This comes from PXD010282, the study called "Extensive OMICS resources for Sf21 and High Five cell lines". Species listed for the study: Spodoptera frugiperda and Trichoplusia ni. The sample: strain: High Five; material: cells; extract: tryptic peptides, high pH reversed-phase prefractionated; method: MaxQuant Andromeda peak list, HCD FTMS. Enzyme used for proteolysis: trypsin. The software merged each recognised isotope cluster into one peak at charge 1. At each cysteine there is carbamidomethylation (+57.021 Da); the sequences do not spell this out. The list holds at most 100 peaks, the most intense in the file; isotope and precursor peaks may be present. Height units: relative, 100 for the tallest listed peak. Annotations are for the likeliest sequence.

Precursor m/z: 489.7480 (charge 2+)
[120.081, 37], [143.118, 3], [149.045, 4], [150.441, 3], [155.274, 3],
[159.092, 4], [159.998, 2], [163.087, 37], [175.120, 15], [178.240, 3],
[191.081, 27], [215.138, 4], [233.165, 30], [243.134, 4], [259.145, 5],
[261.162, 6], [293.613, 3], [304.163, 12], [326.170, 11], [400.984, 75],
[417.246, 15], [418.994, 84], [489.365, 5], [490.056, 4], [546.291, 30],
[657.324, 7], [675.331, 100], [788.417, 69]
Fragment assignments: [(120.081, "F immonium"), (163.087, "a1"), (175.120, "y1"), (191.081, "b1"), (215.138, "int. LE-CO"), (243.134, "int. LE"), (304.163, "b2"), (417.246, "y3"), (546.291, "y4"), (657.324, "b5-H2O"), (675.331, "b5"), (788.417, "y6")]
Rank 1: [+43.0058]-FLEELER (good)
Modifications: carbamylation on the N-terminus
Monoisotopic mass: 977.4818 Da
Mass error: -0.4 ppm
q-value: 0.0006